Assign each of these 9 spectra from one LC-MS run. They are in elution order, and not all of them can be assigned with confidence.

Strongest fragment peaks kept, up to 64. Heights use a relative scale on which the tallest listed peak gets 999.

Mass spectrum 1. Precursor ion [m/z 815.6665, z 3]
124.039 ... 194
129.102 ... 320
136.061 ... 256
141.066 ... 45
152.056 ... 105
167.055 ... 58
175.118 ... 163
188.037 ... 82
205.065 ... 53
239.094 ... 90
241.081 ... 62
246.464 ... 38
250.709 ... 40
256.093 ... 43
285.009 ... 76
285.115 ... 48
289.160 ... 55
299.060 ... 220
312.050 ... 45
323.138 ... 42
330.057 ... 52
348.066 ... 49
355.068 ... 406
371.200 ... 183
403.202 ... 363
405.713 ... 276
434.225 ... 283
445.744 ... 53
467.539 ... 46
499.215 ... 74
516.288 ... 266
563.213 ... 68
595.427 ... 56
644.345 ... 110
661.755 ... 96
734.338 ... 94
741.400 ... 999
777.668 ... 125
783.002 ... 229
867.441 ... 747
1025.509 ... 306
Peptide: GM(+15.99)KDDKEEEEDGTGS(+79.97)PQLNNR (prob. 99%)
Mods: oxidation on M2 and phosphorylation on S15 | Error: -0.9 ppm
Fragment assignments:
mz,ion
175.118,y1
289.160,y2
403.202,y3
516.288,y4
644.345,y5
741.400,y6
371.200,y6^2
205.065,b2
563.213,b5
661.755,b11^2
405.713,y7-98^2
867.441,y8-98
434.225,y8-98^2
1025.509,y10-98
141.066,b2-64
499.215,b5-64
783.002,prec-98^3

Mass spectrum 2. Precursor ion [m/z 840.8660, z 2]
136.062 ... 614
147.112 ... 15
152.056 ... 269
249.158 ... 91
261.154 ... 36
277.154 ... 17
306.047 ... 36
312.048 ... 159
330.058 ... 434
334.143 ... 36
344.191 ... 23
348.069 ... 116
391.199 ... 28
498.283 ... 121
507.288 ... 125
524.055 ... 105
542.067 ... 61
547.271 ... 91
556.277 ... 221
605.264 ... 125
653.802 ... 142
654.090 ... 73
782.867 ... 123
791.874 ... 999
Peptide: LYNSEESRPYT(+79.97)NK (prob. 45%); LYNSEES(+79.97)RPYTNK (prob. 30%); LYNS(+79.97)EESRPYTNK (prob. 15%)
Localization is not certain.
Fragment assignments under the best match:
mz,ion
147.112,y1
261.154,y2
277.154,b2
391.199,b3
344.191,y3-98
653.802,y11-98^2
249.158,a2
791.874,prec-98^2

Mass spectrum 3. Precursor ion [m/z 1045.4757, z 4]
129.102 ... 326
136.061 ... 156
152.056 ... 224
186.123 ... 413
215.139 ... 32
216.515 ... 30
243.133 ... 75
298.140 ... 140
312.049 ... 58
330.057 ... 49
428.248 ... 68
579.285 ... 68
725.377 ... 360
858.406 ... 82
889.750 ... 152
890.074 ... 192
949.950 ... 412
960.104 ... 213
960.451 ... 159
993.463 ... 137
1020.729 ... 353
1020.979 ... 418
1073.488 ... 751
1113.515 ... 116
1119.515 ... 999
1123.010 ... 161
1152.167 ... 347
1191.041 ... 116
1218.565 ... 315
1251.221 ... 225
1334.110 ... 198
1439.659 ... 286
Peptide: IEGKPEAPPSQS(+79.97)PNPSTHVC(+57.02)SPSPMLSERPQNNC(+57.02)VNR (prob. 70%); IEGKPEAPPS(+79.97)QSPNPSTHVC(+57.02)SPSPMLSERPQNNC(+57.02)VNR (prob. 20%)
Localization is not certain.
Fragment assignments under the best match:
mz,ion
579.285,y9^2
949.950,y16^2
993.463,y17^2
1073.488,y18^2
1123.010,y19^2
1334.110,y23^2
889.750,y23^3
1439.659,y25^2
960.104,y25^3
1152.167,y30^3
1251.221,y33^3
243.133,b2
428.248,b4
725.377,b7
215.139,a2
1020.979,prec-98^4
186.123,internal-GK
298.140,internal-PEA

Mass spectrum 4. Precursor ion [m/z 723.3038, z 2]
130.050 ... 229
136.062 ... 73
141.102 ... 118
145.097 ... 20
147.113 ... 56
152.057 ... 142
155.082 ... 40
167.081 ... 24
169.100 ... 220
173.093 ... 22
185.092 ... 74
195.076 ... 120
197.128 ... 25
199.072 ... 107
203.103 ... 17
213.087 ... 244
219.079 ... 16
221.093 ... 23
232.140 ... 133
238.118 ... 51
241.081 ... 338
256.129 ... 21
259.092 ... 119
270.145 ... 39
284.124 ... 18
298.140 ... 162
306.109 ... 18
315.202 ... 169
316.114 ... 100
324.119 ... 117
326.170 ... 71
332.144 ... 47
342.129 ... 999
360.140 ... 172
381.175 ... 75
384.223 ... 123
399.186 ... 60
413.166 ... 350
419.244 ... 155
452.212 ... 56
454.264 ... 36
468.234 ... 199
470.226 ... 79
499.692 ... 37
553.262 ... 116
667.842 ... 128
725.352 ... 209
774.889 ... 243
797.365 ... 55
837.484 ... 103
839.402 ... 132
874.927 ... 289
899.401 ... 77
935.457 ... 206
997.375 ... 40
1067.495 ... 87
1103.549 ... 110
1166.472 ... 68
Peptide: EAPDNVVMFS(+79.97)EK (prob. 90%)
Mods: phosphorylation on S10 | Error: -1.0 ppm
Fragment assignments:
mz,ion
147.113,y1
298.140,b3
413.166,b4
725.352,b7
935.457,y8-98
468.234,y8-98^2
173.093,a2
270.145,a3

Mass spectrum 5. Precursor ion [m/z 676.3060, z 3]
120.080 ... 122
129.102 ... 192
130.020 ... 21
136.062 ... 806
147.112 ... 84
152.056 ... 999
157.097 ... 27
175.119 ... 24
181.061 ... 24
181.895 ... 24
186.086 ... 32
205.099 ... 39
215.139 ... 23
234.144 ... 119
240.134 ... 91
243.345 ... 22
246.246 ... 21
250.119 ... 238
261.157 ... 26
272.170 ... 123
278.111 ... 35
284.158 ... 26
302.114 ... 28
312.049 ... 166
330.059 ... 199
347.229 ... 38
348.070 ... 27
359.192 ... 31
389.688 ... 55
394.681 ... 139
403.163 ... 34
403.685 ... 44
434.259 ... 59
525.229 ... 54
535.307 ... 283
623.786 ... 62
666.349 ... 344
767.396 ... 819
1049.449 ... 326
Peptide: KETS(+79.97)FGSSENITMTSLSK (prob. 35%); KETSFGSS(+79.97)ENITMTSLSK (prob. 30%); KETSFGS(+79.97)SENITMTSLSK (prob. 30%)
Localization is not certain.
Fragment assignments under the best match:
mz,ion
147.112,y1
234.144,y2
347.229,y3
434.259,y4
535.307,y5
666.349,y6
767.396,y7
359.192,b3
129.102,y1-18
240.134,b2-18
403.685,b8-98^2
1049.449,b10-98
525.229,b10-98^2
215.139,internal-IT
120.080,imm. F

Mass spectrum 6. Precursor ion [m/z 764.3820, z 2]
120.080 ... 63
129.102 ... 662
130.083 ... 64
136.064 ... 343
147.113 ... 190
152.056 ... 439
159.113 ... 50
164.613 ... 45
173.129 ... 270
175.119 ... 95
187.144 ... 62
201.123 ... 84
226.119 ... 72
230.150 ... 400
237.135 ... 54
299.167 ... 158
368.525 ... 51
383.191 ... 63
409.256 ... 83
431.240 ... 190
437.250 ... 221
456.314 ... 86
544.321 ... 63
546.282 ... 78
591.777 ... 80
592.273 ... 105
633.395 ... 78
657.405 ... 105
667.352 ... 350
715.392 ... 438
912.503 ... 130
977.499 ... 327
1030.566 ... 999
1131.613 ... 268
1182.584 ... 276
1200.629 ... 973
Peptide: TKS(+79.97)TPFELIQQR (prob. 95%)
Mods: phosphorylation on S3 | Error: +0.0 ppm
Fragment assignments:
mz,ion
175.119,y1
431.240,y3
544.321,y4
657.405,y5
1030.566,y8
1131.613,y9
230.150,b2
1200.629,y10-98
299.167,b3-98
715.392,prec-98^2
120.080,imm. F

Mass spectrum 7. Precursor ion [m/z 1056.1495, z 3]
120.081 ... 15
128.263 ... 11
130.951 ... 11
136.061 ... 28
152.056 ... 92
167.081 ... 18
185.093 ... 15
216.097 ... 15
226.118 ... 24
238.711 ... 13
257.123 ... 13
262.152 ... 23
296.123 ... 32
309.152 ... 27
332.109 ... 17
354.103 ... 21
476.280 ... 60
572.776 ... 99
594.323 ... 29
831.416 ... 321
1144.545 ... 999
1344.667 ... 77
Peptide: ATT(+79.97)PQLTDVSEDLDQQSLPSEPEETLSR (prob. 65%); AT(+79.97)TPQLTDVSEDLDQQSLPSEPEETLSR (prob. 20%)
Localization is not certain.
Fragment assignments under the best match:
mz,ion
262.152,y2
476.280,y4
831.416,y7
1144.545,y10
572.776,y10^2
1344.667,y12
354.103,b3
594.323,b6-98
167.081,internal-PS-18
185.093,internal-PS
216.097,internal-QS
226.118,internal-PQ
257.123,internal-QQ
332.109,internal-SED

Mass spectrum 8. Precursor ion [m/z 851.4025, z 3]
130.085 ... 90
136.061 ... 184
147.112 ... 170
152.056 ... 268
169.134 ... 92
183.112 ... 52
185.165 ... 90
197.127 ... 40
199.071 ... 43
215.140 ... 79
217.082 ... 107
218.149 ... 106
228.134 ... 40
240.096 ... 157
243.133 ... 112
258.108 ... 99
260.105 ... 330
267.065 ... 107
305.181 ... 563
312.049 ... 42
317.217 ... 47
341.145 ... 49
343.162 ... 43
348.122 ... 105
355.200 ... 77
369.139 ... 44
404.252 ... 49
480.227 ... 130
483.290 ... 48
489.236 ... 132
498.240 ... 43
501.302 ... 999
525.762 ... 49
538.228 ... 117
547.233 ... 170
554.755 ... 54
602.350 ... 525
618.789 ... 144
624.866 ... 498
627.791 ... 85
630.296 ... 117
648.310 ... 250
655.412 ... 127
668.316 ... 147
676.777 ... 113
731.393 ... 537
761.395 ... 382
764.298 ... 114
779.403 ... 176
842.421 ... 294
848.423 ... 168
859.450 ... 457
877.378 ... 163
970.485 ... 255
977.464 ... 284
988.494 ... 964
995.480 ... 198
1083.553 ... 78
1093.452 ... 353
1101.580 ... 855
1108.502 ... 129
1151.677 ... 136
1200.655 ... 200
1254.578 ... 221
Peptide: SSVS(+79.97)HSVLSEMQVIEQETPVSAK (prob. 40%); SS(+79.97)VSHSVLSEMQVIEQETPVSAK (prob. 30%); S(+79.97)SVSHSVLSEMQVIEQETPVSAK (prob. 15%); SSVSHS(+79.97)VLSEMQVIEQETPVSAK (prob. 15%)
Localization is not certain.
Fragment assignments under the best match:
mz,ion
147.112,y1
218.149,y2
305.181,y3
404.252,y4
501.302,y5
602.350,y6
731.393,y7
859.450,y8
988.494,y9
1101.580,y10
1200.655,y11
764.298,b7
877.378,b8
1093.452,b10
547.233,b10^2
676.777,b12^2
130.085,y1-17
483.290,y5-18
842.421,y8-17
970.485,y9-18
1083.553,y10-18
343.162,b4-98
779.403,b8-98
995.480,b10-98
498.240,b10-98^2
538.228,b10-18^2
1254.578,b12-98
627.791,b12-98^2
977.464,b18-98^2
169.134,internal-PV-28
197.127,internal-PV
199.071,internal-SE-18
215.140,internal-IE-28
217.082,internal-SE
228.134,internal-QV
240.096,internal-EQ-18
243.133,internal-IE
258.108,internal-EQ
260.105,internal-MQ
348.122,internal-SEM
355.200,internal-PVSA

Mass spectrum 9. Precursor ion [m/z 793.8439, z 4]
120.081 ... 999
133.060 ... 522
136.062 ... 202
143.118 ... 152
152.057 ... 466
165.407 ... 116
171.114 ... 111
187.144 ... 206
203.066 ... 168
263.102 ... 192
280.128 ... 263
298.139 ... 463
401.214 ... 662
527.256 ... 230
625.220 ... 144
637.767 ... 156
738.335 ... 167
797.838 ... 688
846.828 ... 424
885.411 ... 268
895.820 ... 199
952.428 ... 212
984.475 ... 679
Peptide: DSLLDGHFVLATLSDTDSHS(+79.97)QDLGS(+79.97)PER (prob. 45%); DSLLDGHFVLATLSDTDS(+79.97)HSQDLGS(+79.97)PER (prob. 30%); DSLLDGHFVLATLS(+79.97)DTDSHSQDLGS(+79.97)PER (prob. 5%); DSLLDGHFVLATLSDT(+79.97)DSHSQDLGS(+79.97)PER (prob. 5%)
Localization is not certain.
Fragment assignments under the best match:
mz,ion
401.214,y3
895.820,y15^2
203.066,b2
738.335,b7
885.411,b8
984.475,b9
527.256,y5-98
637.767,y11-98^2
846.828,y15-98^2
298.139,b3-18
143.118,internal-LG-28
171.114,internal-LG
120.081,imm. F

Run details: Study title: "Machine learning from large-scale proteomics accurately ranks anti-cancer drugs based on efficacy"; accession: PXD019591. Species: Homo sapiens. Recorded for this sample: material: cancer cell line. The protein sample was treated with trypsin for digestion. Measurements were performed with Q Exactive Plus as the instrument.